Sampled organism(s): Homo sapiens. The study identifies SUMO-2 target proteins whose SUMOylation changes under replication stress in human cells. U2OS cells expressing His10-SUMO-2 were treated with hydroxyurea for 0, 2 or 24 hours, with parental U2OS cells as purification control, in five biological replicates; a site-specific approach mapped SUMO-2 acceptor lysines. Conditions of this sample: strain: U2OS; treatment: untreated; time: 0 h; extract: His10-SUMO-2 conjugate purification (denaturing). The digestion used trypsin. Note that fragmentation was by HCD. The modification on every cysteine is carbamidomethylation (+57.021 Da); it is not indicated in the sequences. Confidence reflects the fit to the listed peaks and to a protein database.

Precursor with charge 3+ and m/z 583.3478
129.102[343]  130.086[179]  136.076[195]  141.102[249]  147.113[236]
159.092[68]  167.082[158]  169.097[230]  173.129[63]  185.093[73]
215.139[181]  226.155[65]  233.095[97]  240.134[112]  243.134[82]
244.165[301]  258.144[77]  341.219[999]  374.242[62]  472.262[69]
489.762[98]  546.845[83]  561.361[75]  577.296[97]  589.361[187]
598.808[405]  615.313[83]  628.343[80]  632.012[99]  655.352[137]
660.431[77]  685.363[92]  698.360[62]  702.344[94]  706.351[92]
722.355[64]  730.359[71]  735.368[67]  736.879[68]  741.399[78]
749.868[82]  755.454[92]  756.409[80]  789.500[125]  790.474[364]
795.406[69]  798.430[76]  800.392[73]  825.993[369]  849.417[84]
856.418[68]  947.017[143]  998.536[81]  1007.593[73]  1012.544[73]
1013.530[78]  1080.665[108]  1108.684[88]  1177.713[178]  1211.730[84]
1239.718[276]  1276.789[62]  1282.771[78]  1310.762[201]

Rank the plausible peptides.
* PAATIRIVQGLGVMPPK [near certain]

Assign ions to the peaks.
341.219 is y(3), 825.993 is y(16)²⁺, 790.474 is y(15)²⁺, 129.102 is y(1)-H2O, 244.165 is y(2), 141.102 is a(2), 147.113 is y(1), 169.097 is b(2), 589.361 is b(12)²⁺, 215.139 is TI internal, 130.086 is y(1)-NH3, 1177.713 is b(12), 240.134 is b(3), 628.343 is y(6), 1007.593 is b(10), 472.262 is y(4), 226.155 is y(2)-H2O, 1276.789 is b(13)

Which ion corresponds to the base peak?
The peak at m/z 341.219 is the ion y(3), which here means the last 3 residues (PPK), charge 1+.